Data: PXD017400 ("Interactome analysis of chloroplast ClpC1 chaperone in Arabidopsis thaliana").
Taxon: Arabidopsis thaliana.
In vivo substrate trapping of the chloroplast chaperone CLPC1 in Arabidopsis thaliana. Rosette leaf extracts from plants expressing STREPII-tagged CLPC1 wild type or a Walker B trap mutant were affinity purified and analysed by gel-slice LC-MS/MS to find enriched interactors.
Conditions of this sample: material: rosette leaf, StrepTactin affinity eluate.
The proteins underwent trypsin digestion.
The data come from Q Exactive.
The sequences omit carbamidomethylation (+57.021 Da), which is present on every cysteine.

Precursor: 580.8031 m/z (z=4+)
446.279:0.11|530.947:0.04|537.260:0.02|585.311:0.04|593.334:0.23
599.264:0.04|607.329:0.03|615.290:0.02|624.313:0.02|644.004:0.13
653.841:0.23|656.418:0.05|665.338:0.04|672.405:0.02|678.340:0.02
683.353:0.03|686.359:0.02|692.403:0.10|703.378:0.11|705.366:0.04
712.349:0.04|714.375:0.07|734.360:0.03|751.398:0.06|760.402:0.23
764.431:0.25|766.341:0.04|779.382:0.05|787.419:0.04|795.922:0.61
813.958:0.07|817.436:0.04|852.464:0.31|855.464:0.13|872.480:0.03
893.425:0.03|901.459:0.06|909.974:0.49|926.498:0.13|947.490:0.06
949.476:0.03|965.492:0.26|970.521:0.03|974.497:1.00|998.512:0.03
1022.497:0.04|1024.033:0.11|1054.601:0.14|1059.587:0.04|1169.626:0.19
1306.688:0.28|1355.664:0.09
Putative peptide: TATVEDIANVHDKAYVFGLEK (high)
Modifications: none; Chemical formula: C104H162N26O34; Monoisotopic mass: 2319.1747 Da; Error: +3.7 ppm; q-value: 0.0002; Order not shown by the fragments: T1-T3, F17-K21
Assigned peaks: y_14(3+) = 530.947; y_10(2+) = 585.311; y_5 = 593.334; b_6-H2O = 599.264; y_11(2+) = 653.841; y_6 = 692.403; y_12(2+) = 703.378; b_7-H2O = 712.349; y_13-H2O(2+) = 751.398; y_13(2+) = 760.402; y_14-NH3(2+) = 787.419; y_14(2+) = 795.922; y_15(2+) = 852.464; y_7 = 855.464; y_16-NH3(2+) = 901.459; y_16(2+) = 909.974; y_8 = 926.498; y_17-H2O(2+) = 965.492; y_17(2+) = 974.497; y_18(2+) = 1024.033; y_9 = 1054.601; y_10 = 1169.626; y_11 = 1306.688